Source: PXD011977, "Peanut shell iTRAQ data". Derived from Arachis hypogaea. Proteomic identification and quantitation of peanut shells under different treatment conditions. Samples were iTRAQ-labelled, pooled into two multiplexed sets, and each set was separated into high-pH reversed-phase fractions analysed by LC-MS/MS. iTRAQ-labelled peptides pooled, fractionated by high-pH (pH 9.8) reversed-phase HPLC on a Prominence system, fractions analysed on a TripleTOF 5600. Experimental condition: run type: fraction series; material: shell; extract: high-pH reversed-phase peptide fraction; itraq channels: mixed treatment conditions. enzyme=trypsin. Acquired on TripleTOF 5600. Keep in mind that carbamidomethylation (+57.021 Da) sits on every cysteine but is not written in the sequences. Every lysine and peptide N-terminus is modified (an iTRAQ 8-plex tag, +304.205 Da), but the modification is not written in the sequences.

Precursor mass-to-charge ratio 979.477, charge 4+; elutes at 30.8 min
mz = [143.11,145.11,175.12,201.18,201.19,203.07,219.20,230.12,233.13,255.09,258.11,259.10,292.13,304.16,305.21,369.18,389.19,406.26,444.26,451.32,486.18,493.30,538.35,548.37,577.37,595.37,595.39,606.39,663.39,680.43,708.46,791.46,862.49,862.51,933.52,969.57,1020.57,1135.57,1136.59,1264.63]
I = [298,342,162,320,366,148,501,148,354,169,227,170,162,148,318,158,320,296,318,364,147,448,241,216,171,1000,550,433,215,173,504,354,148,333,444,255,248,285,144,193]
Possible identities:
1) TSIGQAASDETQEQPYQNFETDSNGGFLGSK	secure, 99%
Molecular formula: C153[13C]14H256N44[15N]2O62
Monoisotopic mass: 3913.8704 Da
Bonds covered: 15 of 30
Peak assignments:
305.21 → whole tag
406.26 → b1
451.32 → y1
493.30 → b2
538.35 → y2
577.37 → y3-H2O
595.37 → y3
606.39 → b3
663.39 → b4
708.46 → y4
791.46 → b5
862.49 → b6
933.52 → b7
969.57 → y7
1020.57 → b8
1135.57 → b9
1264.63 → b10